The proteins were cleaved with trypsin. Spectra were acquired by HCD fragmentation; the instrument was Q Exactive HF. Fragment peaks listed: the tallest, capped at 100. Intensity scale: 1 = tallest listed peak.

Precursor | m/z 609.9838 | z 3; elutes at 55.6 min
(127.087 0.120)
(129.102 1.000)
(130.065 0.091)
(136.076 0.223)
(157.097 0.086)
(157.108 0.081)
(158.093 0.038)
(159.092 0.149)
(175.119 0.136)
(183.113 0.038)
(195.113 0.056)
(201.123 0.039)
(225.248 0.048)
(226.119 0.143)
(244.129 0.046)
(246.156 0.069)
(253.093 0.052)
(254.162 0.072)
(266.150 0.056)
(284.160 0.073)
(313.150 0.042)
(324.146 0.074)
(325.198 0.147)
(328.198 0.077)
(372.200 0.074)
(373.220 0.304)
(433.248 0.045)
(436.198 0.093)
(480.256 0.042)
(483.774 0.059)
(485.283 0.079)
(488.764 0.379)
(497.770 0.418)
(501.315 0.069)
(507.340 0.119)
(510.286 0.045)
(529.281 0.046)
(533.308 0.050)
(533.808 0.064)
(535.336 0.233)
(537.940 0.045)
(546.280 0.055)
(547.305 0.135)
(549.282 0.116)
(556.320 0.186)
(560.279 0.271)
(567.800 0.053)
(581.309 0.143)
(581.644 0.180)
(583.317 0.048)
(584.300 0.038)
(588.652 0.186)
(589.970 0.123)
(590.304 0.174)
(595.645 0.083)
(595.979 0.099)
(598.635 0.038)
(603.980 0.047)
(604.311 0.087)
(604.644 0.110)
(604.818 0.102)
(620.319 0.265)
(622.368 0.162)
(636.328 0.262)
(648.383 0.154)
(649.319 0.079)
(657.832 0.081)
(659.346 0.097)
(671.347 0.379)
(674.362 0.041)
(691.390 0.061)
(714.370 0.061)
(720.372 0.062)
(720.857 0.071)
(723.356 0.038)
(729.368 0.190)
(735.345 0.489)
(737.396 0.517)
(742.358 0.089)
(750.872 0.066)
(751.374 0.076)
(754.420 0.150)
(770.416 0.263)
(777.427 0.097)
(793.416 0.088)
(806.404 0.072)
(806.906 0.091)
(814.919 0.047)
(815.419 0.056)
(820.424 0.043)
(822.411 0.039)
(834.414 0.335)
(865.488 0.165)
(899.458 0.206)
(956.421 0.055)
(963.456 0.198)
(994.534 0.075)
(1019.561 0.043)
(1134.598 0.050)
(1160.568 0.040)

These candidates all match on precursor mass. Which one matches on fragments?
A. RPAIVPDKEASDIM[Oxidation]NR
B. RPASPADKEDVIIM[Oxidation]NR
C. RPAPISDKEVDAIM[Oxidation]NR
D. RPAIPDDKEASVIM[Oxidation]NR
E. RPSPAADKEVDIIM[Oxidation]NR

C
Count of matched b and y ions: 5 for A, 5 for B, 19 for C, 7 for D and 4 for E.

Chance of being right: 0.99
What each peak is:
737.396  b7
735.345  y6
497.770  b9++
671.347  y6-CH4SO
488.764  b9-H2O++
834.414  y7
620.319  y5
770.416  y7-CH4SO
535.336  b5
899.458  y8-CH4SO
963.456  y8
556.320  y5-CH4SO
588.652  parent-CH4SO+++
865.488  b8
622.368  b6
325.198  b3
175.119  y1
547.305  b10++
507.340  a5
549.282  y4
604.644  parent-NH3+++ 13C
604.818  b11++
436.198  y3
604.311  parent-NH3+++
157.108  y1-H2O
485.283  y4-CH4SO
994.534  b9
372.200  y3-CH4SO
254.162  b2
720.372  b7-NH3
266.150  internal PAP
546.280  y9++
603.980  parent-H2O+++
433.248  b8++
158.093  y1-NH3